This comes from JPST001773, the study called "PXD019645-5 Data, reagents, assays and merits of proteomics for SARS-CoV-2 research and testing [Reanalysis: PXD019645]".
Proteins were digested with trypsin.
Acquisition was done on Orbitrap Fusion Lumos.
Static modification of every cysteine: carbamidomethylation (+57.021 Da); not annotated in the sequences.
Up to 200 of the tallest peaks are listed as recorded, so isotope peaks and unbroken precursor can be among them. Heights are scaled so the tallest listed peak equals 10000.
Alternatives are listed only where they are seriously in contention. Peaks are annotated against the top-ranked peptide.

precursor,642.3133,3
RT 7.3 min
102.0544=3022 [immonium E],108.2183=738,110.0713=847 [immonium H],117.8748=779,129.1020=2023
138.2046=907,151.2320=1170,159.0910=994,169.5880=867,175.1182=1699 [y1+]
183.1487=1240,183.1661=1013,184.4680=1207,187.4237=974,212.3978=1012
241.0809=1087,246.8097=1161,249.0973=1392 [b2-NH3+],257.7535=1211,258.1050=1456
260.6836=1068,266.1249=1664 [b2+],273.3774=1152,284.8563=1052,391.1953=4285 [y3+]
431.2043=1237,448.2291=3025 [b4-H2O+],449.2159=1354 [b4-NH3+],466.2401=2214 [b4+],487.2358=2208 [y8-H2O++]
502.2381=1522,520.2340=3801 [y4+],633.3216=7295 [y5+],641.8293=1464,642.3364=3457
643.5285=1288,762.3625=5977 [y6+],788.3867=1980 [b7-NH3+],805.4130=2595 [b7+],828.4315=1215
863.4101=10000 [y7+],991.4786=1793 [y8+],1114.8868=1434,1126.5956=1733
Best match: QHTVPLEEQTELESER, 0.99
Modified residues: none
Calculated mass: 1923.9174 Da
Share of listed intensity explained: 62%
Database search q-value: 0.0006
Precursor neutral mass: 1923.918 Da
Order taken from the database: Q1-H2, T3-V4, P5-E7, S14-E15